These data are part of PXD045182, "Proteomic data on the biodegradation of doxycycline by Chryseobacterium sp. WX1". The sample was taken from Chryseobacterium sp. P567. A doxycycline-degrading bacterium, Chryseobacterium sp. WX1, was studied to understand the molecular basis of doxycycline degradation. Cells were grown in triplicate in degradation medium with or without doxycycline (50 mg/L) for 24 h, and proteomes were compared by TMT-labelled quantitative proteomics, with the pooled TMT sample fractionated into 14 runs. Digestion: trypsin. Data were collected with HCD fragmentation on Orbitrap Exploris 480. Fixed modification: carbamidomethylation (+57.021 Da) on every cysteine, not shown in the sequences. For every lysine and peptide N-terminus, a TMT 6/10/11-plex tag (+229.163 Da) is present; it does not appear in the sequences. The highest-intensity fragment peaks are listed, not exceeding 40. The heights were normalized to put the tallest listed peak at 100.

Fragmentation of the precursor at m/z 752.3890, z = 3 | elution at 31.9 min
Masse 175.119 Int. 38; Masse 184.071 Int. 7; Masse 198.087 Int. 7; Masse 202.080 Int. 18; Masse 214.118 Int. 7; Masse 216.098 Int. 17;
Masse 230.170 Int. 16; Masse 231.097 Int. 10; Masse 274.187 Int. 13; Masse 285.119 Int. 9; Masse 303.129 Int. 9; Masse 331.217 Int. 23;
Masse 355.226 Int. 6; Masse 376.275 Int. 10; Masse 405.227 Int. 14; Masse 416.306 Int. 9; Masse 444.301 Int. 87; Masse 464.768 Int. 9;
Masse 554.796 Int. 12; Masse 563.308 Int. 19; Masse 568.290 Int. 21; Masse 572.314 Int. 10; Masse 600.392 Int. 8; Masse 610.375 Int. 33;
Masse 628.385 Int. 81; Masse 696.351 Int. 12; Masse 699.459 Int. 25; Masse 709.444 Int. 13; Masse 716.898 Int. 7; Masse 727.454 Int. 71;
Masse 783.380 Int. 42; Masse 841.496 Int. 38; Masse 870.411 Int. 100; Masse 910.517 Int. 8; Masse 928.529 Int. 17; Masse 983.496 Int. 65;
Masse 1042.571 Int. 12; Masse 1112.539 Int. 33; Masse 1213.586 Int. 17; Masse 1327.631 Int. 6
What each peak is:
175.119 y1
274.187 y2
405.227 y3
568.290 y4
696.351 y5
783.380 y6
870.411 y7
983.496 y8
1112.539 y9
1213.586 y10
1327.631 y11
331.217 b1
444.301 b2
628.385 b4
727.454 b5
841.496 b6
928.529 b7
1042.571 b8
610.375 b4-18
709.444 b5-18
910.517 b7-18
416.306 a2
600.392 a4
699.459 a5
184.071 internal-NS-18
198.087 internal-NT-18
202.080 internal-NS
214.118 internal-VN
216.098 internal-NT
231.097 internal-TE
285.119 internal-SNT-18
303.129 internal-SNT
230.170 intact tag
First choice: TLPSVNSNTELSSQYMVR, firm
Mods: only the fixed ones
Chemical formula: C93[13C]4H160N25[15N]O33S
Calculated monoisotopic mass: 2254.1466 Da
Intensity explained: 92%
Neutral mass: 2254.145 Da